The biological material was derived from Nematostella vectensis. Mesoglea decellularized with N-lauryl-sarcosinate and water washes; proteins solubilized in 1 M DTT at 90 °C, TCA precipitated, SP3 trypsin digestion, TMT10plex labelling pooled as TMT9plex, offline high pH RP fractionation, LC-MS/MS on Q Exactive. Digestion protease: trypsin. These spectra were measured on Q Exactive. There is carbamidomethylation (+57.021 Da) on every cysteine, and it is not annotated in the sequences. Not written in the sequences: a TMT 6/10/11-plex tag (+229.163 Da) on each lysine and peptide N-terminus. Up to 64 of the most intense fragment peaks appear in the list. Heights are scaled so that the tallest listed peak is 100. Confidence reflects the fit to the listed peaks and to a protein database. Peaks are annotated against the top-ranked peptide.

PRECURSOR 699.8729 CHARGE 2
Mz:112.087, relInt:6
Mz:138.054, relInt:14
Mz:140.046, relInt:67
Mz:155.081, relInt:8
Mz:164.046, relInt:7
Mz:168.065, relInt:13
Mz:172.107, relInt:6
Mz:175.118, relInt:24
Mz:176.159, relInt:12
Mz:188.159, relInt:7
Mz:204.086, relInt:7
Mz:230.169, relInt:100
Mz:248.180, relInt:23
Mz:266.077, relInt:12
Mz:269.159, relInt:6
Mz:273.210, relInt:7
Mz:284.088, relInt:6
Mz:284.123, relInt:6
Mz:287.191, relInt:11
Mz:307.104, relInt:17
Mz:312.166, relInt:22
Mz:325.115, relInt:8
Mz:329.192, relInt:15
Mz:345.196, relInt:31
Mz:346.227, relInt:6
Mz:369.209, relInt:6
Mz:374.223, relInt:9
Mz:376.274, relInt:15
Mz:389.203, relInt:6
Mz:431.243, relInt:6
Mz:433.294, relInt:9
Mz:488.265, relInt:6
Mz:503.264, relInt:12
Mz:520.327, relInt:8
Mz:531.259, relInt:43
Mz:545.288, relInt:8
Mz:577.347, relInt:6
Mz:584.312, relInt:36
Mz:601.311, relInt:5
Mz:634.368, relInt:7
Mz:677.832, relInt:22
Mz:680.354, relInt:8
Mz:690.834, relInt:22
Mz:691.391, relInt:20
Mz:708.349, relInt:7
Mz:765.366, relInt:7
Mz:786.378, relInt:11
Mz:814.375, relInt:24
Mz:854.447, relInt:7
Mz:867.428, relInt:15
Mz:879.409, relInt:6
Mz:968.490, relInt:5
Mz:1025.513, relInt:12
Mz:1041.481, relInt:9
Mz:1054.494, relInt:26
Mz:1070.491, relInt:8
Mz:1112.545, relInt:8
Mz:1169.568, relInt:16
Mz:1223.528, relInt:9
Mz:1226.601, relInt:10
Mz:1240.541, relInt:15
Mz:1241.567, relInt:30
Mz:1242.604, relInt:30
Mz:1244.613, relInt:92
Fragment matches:
ion	m/z
whole tag	230.169
b1	287.191
a2	346.227
b2	374.223
y1	376.274
b3	431.243
y2	433.294
b4	488.265
y3	520.327
b5	545.288
y4	577.347
y5	634.368
a6	680.354
y6	691.391
b6	708.349
b7	765.366
y7	854.447
b9	879.409
y9	968.490
y10	1025.513
y11	1112.545
Proposed sequence: GSGGGYGGGSGK [0.99]
Chemical formula: C53[13C]8H97N15[15N]2O20; Calculated mass: 1397.7305 Da; Error: +0.5 ppm; Intensity explained: 26%; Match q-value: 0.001; Species: Homo sapiens; Measured neutral mass: 1397.731 Da; Residues whose order the peaks leave open: none